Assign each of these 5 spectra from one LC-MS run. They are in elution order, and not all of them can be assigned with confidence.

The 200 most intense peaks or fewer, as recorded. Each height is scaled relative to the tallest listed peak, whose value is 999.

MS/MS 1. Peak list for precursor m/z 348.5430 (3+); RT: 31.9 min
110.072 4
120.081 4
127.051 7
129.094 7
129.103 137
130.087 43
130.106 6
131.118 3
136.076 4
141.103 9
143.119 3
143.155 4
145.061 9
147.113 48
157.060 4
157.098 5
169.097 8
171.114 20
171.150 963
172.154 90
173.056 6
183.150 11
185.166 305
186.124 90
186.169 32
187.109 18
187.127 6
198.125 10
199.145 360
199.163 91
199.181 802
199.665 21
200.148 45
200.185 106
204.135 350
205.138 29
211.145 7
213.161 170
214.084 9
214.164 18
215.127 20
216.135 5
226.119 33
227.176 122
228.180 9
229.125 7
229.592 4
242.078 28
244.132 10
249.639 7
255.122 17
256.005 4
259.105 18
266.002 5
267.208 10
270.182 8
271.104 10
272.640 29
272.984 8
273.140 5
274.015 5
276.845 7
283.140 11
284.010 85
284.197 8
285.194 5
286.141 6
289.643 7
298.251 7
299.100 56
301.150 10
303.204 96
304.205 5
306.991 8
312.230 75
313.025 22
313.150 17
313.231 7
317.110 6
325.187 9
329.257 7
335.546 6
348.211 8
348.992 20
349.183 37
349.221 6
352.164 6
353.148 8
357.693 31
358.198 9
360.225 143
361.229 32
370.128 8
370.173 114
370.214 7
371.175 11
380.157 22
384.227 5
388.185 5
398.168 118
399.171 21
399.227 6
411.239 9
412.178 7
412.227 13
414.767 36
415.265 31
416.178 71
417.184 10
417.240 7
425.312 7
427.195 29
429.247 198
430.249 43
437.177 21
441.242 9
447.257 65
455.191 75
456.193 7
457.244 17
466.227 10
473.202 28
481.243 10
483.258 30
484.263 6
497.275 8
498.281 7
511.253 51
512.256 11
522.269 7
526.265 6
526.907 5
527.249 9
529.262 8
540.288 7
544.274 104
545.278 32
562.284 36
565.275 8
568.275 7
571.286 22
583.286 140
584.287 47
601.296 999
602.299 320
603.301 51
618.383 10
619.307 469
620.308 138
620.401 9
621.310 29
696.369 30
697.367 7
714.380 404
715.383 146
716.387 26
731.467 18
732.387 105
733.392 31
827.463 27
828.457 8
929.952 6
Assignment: VVLIGDSGVGK (0.98)
Modifications: none
Monoisotopic mass: 1042.6023 Da
Explained intensity: 80%
Peak annotations: 127.051 int SG-H2O | 129.103 y1-H2O | 130.087 y1-NH3 | 130.106 y1-H2O iso1 | 143.119 int IG-CO | 145.061 int SG | 147.113 y1 | 157.098 int GV | 171.114 int IG | 171.150 a2 | 172.154 a2 iso1 | 173.056 int GD | 185.166 int VL-CO | 186.124 y2-H2O | 186.169 int VL-CO iso1 | 187.109 y2-NH3 | 187.127 y2-H2O iso1 | 199.145 b2 | 199.181 int LI-CO | 200.185 int LI-CO iso1 | 204.135 y2 | 205.138 y2 iso1 | 213.161 int VL | 214.164 int VL iso1 | 215.127 y5-H2O++ | 226.119 int SGV-H2O | 227.176 int LI | 228.180 int LI iso1 | 244.132 int SGV | 272.640 y6-H2O++ | 273.140 y6-H2O++ iso1 | 284.197 int LIG | 285.194 y3-H2O | 286.141 int IGD | 301.150 y7-H2O++ | 303.204 y3 | 304.205 y3 iso1 | 312.230 b3 | 313.231 b3 iso1 | 317.110 int GDSG | 357.693 y8-H2O++ | 358.198 y8-H2O++ iso1 | 360.225 y4 | 361.229 y4 iso1 | 399.227 int LIGD | 425.312 b4 | 429.247 y5-H2O | 430.249 y5-H2O iso1 | 447.257 y5 | 544.274 y6-H2O | 545.278 y6-H2O iso1 | 562.284 y6 | 601.296 y7-H2O | 602.299 y7-H2O iso1 | 603.301 y7-H2O iso2 | 619.307 y7 | 620.308 y7 iso1 | 621.310 y7 iso2 | 714.380 y8-H2O | 715.383 y8-H2O iso1 | 716.387 y8-H2O iso2 | 732.387 y8 | 733.392 y8 iso1 | 827.463 y9-H2O

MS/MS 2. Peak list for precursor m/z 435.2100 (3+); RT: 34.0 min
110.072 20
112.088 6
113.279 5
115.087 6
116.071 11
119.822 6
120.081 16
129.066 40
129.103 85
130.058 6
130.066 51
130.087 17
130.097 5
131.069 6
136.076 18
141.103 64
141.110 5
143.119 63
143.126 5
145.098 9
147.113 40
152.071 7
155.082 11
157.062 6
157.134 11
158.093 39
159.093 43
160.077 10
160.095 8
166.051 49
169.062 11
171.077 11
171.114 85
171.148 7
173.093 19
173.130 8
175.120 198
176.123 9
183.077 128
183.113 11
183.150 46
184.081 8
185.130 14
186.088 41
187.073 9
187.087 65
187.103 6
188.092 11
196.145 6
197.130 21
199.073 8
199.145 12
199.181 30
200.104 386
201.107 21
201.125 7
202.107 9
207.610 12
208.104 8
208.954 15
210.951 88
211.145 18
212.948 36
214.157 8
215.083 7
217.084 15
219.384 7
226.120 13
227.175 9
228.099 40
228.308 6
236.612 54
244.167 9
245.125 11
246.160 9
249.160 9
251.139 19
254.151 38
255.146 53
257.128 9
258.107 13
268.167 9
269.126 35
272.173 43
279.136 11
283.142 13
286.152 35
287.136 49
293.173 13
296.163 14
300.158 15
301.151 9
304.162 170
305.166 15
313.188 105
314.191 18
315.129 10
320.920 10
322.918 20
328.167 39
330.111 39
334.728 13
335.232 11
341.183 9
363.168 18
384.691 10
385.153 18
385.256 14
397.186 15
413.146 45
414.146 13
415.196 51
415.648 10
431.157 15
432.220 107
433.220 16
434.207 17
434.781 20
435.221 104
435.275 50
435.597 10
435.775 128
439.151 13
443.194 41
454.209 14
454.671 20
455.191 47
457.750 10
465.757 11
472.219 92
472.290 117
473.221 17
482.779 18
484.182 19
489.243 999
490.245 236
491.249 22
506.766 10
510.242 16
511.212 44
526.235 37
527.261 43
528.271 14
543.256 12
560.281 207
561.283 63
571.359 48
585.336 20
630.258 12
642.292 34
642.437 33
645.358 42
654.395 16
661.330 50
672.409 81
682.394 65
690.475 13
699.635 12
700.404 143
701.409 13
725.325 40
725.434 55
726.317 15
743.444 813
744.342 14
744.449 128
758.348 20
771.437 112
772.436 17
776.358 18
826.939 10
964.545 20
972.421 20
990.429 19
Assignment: LQ(deam)VWDTAGQER (0.75); alternatively LQVWDTAGQER picked at isotope +1 (0.10)
The 1 Da shift has two readings: isotope or deamidation.
Organism: Homo sapiens
Peak annotations for the leading candidate: 112.088 Imm-R-NH3 | 158.093 y1-NH3 | 159.093 Imm-W | 160.095 Imm-W iso1 | 175.120 y1 | 176.123 y1 iso1 | 207.610 y3-H2O++ | 208.104 y3-NH3++ | 236.612 y4-NH3++ | 245.125 y4++ | 286.152 y2-H2O | 287.136 y2-NH3 | 304.162 y2 | 305.166 y2 iso1 | 315.129 int GQE | 415.196 y3-NH3 | 432.220 y3 | 433.220 y3 iso1 | 472.219 y4-NH3 | 473.221 y4-NH3 iso1 | 489.243 y4 | 490.245 y4 iso1 | 491.249 y4 iso2 | 543.256 y5-NH3 | 560.281 y5 | 561.283 y5 iso1 | 661.330 y6 | 758.348 y7-H2O | 776.358 y7

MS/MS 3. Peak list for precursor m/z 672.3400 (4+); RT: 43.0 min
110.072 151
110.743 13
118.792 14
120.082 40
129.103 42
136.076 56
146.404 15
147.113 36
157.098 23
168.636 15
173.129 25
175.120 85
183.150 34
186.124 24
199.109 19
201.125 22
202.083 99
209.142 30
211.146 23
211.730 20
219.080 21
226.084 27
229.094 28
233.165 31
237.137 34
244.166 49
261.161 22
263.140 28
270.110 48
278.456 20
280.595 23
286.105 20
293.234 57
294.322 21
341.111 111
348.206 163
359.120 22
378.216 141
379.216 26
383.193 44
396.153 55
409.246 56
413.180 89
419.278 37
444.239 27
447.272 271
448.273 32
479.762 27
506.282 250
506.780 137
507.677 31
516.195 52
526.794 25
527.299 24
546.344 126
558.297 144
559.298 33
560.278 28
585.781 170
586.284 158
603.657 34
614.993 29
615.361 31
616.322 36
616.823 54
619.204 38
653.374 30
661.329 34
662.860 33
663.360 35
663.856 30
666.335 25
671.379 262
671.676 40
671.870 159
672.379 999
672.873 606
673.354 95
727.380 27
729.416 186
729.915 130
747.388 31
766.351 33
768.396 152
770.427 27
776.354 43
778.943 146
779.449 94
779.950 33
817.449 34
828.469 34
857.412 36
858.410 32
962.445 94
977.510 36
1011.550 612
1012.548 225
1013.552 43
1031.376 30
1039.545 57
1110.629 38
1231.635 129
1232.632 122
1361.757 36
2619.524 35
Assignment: (ac)-ENDMSPSNNVVPIHVPPTTENKPK (0.90)
Modifications: acetylation on the N-terminus
Monoisotopic mass: 2685.3068 Da
Explained intensity: 34%
Organism: Homo sapiens
Peak annotations: 110.072 Imm-H | 129.103 y1-H2O | 147.113 y1 | 244.166 y2 | 286.105 b2 | 348.206 int PIH | 413.180 int PSNN | 447.272 int VPIH | 448.273 int VPIH iso1 | 506.282 y9++ | 506.780 y9++ iso1 | 619.204 b5 | 729.416 y13++ | 729.915 y13++ iso1 | 770.427 y14-NH3++ | 778.943 y14++ | 779.449 y14++ iso1 | 779.950 y14++ iso2 | 817.449 y7 | 828.469 y15++ | 977.510 y18-NH3++ | 1011.550 y9 | 1012.548 y9 iso1 | 1013.552 y9 iso2 | 1031.376 b9 | 1110.629 y10

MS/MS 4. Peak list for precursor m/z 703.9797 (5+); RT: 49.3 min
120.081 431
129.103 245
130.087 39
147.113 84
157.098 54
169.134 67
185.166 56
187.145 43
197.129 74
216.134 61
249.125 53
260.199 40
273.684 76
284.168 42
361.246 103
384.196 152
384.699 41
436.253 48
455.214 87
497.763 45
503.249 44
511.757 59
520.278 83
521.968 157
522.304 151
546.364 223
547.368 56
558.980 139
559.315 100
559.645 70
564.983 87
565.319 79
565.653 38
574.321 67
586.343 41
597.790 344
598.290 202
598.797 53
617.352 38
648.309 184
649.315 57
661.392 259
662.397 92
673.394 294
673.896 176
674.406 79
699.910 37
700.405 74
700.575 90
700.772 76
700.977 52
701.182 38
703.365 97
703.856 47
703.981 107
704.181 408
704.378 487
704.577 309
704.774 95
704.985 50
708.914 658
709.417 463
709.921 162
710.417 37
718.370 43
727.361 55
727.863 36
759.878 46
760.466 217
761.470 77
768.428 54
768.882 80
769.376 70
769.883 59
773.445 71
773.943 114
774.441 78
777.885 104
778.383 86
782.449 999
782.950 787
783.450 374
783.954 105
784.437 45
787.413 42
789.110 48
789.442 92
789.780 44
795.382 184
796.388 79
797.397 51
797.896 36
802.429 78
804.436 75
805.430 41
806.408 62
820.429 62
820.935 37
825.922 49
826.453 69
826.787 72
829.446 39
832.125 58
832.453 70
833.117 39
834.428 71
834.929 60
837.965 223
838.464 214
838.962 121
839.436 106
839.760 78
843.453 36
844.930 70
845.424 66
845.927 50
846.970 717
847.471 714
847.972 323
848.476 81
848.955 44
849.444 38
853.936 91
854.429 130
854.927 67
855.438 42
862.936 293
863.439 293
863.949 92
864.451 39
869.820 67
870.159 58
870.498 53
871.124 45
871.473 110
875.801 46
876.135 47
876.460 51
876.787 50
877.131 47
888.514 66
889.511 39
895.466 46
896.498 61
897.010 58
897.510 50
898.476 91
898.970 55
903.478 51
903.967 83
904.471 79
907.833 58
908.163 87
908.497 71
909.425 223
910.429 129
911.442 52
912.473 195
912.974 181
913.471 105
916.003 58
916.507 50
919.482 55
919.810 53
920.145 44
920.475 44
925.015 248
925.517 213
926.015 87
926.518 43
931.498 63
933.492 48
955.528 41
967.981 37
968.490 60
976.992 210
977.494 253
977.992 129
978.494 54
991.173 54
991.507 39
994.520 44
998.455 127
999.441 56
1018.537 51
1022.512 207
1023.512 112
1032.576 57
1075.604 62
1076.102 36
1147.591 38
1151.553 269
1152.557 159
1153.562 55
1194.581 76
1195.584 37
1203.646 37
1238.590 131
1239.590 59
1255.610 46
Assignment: FTRNEFNLESKSTIGVEFATRSIQVDGKTIK (0.99)
Modifications: none
Monoisotopic mass: 3514.8420 Da
Explained intensity: 78%
Peak annotations: 120.081 Imm-F | 129.103 y1-H2O | 130.087 y1-NH3 | 147.113 y1 | 157.098 int GV | 216.134 int SK | 249.125 b2 | 260.199 y2 | 273.684 y5++ | 361.246 y3 | 436.253 y8-NH3++ | 455.214 b7++ | 503.249 b8-NH3++ | 511.757 b8++ | 521.968 y14+++ | 522.304 y14+++ iso1 | 546.364 y5 | 547.368 y5 iso1 | 564.983 y15+++ | 565.319 y15+++ iso1 | 565.653 y15+++ iso2 | 648.309 b5 | 649.315 b5 iso1 | 661.392 y6 | 662.397 y6 iso1 | 673.394 y12++ | 673.896 y12++ iso1 | 699.910 y13-H2O++ | 700.405 y13-NH3++ | 700.575 parent-NH3^5 | 700.772 parent-NH3^5 iso1 | 700.977 parent-NH3^5 iso2 | 701.182 parent-NH3^5 iso3 | 703.981 parent^5 | 704.181 parent^5 iso1 | 704.378 parent^5 iso2 | 704.577 parent^5 iso3 | 708.914 y13++ | 709.417 y13++ iso1 | 709.921 y13++ iso2 | 710.417 y13++ iso3 | 727.361 b12++ | 727.863 b12++ iso1 | 760.466 y7 | 761.470 y7 iso1 | 768.882 b13-H2O++ | 773.445 y14-H2O++ | 773.943 y14-NH3++ | 774.441 y14-NH3++ iso1 | 777.885 b13++ | 778.383 b13++ iso1 | 782.449 y14++ | 782.950 y14++ iso1 | 783.450 y14++ iso2 | 783.954 y14++ iso3 | 789.110 y22+++ | 789.442 y22+++ iso1 | 789.780 y22+++ iso2 | 795.382 b6 | 796.388 b6 iso1 | 797.397 b6 iso2 | 825.922 b14-NH3++ | 832.125 y23+++ | 832.453 y23+++ iso1 | 834.428 b14++ | 834.929 b14++ iso1 | 837.965 y15-H2O++ | 838.464 y15-H2O++ iso1 | 838.962 y15-H2O++ iso2 | 846.970 y15++ | 847.471 y15++ iso1 | 847.972 y15++ iso2 | 848.476 y15++ iso3 | 853.936 b15-H2O++ | 854.429 b15-NH3++ | 854.927 b15-NH3++ iso1 | 862.936 b15++ | 863.439 b15++ iso1 | 863.949 b15++ iso2 | 864.451 b15++ iso3 | 869.820 y24+++ | 870.159 y24+++ iso1 | 870.498 y24+++ iso2 | 888.514 y8 | 889.511 y8 iso1 | 896.498 y16++ | 903.967 b16-NH3++ | 904.471 b16-NH3++ iso1 | 907.833 y25+++ | 908.163 y25+++ iso1 | 908.497 y25+++ iso2 | 909.425 b7 | 910.429 b7 iso1 | 912.473 b16++ | 912.974 b16++ iso1 | 913.471 b16++ iso2 | 916.003 y17-H2O++ | 916.507 y17-H2O++ iso1 | 919.482 b24+++ | 919.810 b24+++ iso1 | 920.145 b24+++ iso2 | 920.475 b24+++ iso3 | 925.015 y17++ | 925.517 y17++ iso1 | 926.015 y17++ iso2 | 926.518 y17++ iso3 | 967.981 b17-H2O++ | 968.490 b17-NH3++ | 976.992 b17++ | 977.494 b17++ iso1 | 977.992 b17++ iso2 | 978.494 b17++ iso3 | 994.520 a8 | 1022.512 b8 | 1023.512 b8 iso1 | 1075.604 y20++ | 1076.102 y20++ iso1 | 1151.553 b9 | 1152.557 b9 iso1 | 1153.562 b9 iso2 | 1238.590 b10 | 1239.590 b10 iso1

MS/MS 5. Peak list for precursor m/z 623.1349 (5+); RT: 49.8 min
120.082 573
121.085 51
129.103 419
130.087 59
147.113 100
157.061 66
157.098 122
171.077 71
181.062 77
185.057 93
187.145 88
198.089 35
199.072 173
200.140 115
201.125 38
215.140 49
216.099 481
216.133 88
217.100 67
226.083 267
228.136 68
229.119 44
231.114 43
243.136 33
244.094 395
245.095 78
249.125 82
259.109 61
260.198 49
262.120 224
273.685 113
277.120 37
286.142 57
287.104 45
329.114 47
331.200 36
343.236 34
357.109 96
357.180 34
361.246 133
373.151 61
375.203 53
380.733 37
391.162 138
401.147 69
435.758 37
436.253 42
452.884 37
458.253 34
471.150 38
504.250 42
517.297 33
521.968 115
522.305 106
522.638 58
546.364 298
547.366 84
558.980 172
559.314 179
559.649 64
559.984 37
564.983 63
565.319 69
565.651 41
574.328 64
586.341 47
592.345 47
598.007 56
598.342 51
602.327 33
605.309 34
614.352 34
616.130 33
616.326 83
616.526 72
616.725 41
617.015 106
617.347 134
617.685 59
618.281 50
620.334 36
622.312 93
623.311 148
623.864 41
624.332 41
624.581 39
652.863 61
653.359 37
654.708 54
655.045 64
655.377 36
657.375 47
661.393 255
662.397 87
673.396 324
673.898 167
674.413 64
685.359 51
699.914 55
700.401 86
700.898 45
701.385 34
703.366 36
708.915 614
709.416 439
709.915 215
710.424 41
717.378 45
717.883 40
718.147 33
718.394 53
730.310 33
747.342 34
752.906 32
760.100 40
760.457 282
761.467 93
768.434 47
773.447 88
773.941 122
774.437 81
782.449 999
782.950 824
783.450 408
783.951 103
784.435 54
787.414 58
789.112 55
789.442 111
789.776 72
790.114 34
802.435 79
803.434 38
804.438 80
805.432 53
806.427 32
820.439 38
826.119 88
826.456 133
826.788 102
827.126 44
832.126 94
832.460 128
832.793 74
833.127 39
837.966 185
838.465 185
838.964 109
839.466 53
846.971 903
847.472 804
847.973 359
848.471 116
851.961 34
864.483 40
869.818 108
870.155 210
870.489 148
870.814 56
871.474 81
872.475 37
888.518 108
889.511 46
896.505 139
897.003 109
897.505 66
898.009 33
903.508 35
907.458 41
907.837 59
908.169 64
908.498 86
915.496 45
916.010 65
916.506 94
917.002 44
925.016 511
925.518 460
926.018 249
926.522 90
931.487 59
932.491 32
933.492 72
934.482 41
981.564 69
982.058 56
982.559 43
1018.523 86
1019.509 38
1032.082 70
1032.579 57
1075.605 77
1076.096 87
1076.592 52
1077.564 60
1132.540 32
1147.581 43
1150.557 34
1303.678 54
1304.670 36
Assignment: NEFNLESKSTIGVEFATRSIQVDGKTIK (0.99)
Modifications: none
Monoisotopic mass: 3110.6248 Da
Explained intensity: 77%
Peak annotations: 120.082 Imm-F | 121.085 Imm-F iso1 | 129.103 y1-H2O | 130.087 y1-NH3 | 147.113 y1 | 157.098 int GV | 187.145 int TI-CO | 200.140 int NL-CO | 201.125 int SI | 215.140 int TI | 216.099 a2 | 217.100 a2 iso1 | 226.083 b2-H2O | 228.136 int NL | 229.119 int VE | 243.136 int LE | 244.094 b2 | 245.095 b2 iso1 | 249.125 int EF-CO | 259.109 int EF-H2O | 260.198 y2 | 262.120 int FN | 273.685 y5++ | 277.120 int EF | 286.142 int GVE | 331.200 y6++ | 343.236 y3-H2O | 357.180 int NLE | 361.246 y3 | 373.151 b3-H2O | 375.203 int FNL | 380.733 y7++ | 391.162 b3 | 435.758 y8-H2O++ | 436.253 y8-NH3++ | 504.250 int EFNL | 521.968 y14+++ | 522.305 y14+++ iso1 | 522.638 y14+++ iso2 | 546.364 y5 | 547.366 y5 iso1 | 564.983 y15+++ | 565.319 y15+++ iso1 | 565.651 y15+++ iso2 | 598.007 y16+++ | 598.342 y16+++ iso1 | 617.015 y17+++ | 617.347 y17+++ iso1 | 617.685 y17+++ iso2 | 654.708 y18+++ | 655.045 y18+++ iso1 | 655.377 y18+++ iso2 | 661.393 y6 | 662.397 y6 iso1 | 673.396 y12++ | 673.898 y12++ iso1 | 699.914 y13-H2O++ | 700.401 y13-NH3++ | 700.898 y13-NH3++ iso1 | 708.915 y13++ | 709.416 y13++ iso1 | 709.915 y13++ iso2 | 730.310 b6-NH3 | 760.100 y21+++ | 760.457 y7 | 773.447 y14-H2O++ | 773.941 y14-NH3++ | 774.437 y14-NH3++ iso1 | 782.449 y14++ | 782.950 y14++ iso1 | 783.450 y14++ iso2 | 783.951 y14++ iso3 | 789.112 y22+++ | 789.442 y22+++ iso1 | 789.776 y22+++ iso2 | 790.114 y22+++ iso3 | 832.126 y23+++ | 832.460 y23+++ iso1 | 832.793 y23+++ iso2 | 833.127 y23+++ iso3 | 837.966 y15-H2O++ | 838.465 y15-H2O++ iso1 | 838.964 y15-H2O++ iso2 | 839.466 y15-H2O++ iso3 | 846.971 y15++ | 847.472 y15++ iso1 | 847.973 y15++ iso2 | 848.471 y15++ iso3 | 869.818 y24+++ | 870.155 y24+++ iso1 | 870.489 y24+++ iso2 | 888.518 y8 | 896.505 y16++ | 897.003 y16++ iso1 | 897.505 y16++ iso2 | 898.009 y16++ iso3 | 907.837 y25+++ | 908.169 y25+++ iso1 | 908.498 y25+++ iso2 | 916.010 y17-H2O++ | 916.506 y17-NH3++ | 917.002 y17-NH3++ iso1 | 925.016 y17++ | 925.518 y17++ iso1 | 926.018 y17++ iso2 | 926.522 y17++ iso3 | 981.564 y18++ | 982.058 y18++ iso1 | 982.559 y18++ iso2 | 1032.082 y19++ | 1032.579 y19++ iso1 | 1075.605 y20++ | 1132.540 b10-H2O

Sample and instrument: Source species: Homo sapiens. The digesting enzyme was trypsin. Ions fragmented via HCD.